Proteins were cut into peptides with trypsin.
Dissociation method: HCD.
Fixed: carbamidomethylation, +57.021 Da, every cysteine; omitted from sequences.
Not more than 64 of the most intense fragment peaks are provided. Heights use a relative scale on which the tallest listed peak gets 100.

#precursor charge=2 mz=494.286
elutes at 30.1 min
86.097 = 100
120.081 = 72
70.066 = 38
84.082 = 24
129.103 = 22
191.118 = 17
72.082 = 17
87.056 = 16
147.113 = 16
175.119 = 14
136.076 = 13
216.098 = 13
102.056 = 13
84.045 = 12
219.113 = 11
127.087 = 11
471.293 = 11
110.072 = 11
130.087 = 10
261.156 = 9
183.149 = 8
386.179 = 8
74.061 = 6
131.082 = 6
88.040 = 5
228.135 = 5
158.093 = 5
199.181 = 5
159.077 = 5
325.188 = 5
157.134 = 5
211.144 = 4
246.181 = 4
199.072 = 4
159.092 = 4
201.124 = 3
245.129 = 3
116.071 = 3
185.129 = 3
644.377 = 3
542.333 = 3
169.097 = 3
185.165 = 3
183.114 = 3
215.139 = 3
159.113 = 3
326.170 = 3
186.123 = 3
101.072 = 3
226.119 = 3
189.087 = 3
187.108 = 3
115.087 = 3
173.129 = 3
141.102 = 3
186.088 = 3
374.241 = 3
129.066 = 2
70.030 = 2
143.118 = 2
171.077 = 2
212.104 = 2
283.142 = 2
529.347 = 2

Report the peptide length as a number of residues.
Residue count: 9.

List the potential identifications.
FALNAPLNK
Match probability: 99%

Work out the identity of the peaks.
70.066 [imm P], 84.082 [imm K-NH3], 86.097 [imm L/I], 87.056 [imm N], 120.081 [imm F], 129.103 [y1-H2O], 130.087 [y1-NH3], 141.102 [internal AP-CO], 147.113 [y1], 157.134 [internal AL-CO], 158.093 [internal NA-CO], 169.097 [internal AP], 183.149 [internal PL-CO], 185.129 [internal AL], 186.088 [internal NA], 191.118 [a2], 211.144 [internal PL], 219.113 [b2], 228.135 [internal LN], 261.156 [y2], 283.142 [internal NAP], 325.188 [internal PLN], 374.241 [y3], 471.293 [y4], 542.333 [y5]

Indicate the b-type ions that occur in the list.
b2.

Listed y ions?
y1, y2, y3, y4 and y5.

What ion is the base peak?
Ion: imm L/I. m/z: 86.097. Corresponds to the immonium ion of leucine or isoleucine.

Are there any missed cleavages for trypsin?
None were missed.